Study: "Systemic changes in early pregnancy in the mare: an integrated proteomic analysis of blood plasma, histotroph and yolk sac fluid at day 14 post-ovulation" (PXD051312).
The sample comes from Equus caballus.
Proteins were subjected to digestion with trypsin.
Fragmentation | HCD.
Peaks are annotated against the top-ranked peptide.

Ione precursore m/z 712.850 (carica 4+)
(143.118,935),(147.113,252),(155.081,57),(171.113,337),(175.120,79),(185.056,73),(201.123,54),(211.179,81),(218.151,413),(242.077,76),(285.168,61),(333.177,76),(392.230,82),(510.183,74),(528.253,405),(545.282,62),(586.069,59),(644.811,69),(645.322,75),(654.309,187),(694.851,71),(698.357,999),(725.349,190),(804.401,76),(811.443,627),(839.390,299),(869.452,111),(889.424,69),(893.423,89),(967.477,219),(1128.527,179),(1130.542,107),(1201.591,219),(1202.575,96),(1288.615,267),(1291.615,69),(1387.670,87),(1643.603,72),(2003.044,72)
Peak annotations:
- 147.113: y1 +K
- 218.151: y2 +A
- 333.177: y3 +D
- 654.309: y6 +GTY
- 725.349: y7 +A
- 839.390: y8 +N
- 967.477: y9 +K
- 1130.542: y10 +Y
- 1201.591: y11 +A
- 1288.615: y12 +S
- 644.811: y12^2
- 1387.670: y13 +V
- 893.423: y25^3
- 171.113: b2 +GI
- 698.357: b7
- 811.443: b8 +I
- 201.123: y2-NH3
- 143.118: a2
- 285.168: internal RQ
Possible sequences:
- GIAGRQDILDDSGYVSAYKNAGTYDAK | secure
PTMs: none
Calculated monoisotopic mass: 2847.3675 Da
Share of listed intensity explained: 74%
Bonds covered: 14 of 26
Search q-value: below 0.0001
Measured neutral mass: 2847.371 Da
Residues the ladder does not order: G1-I2, A3-D7, L9-Y14, G22-Y24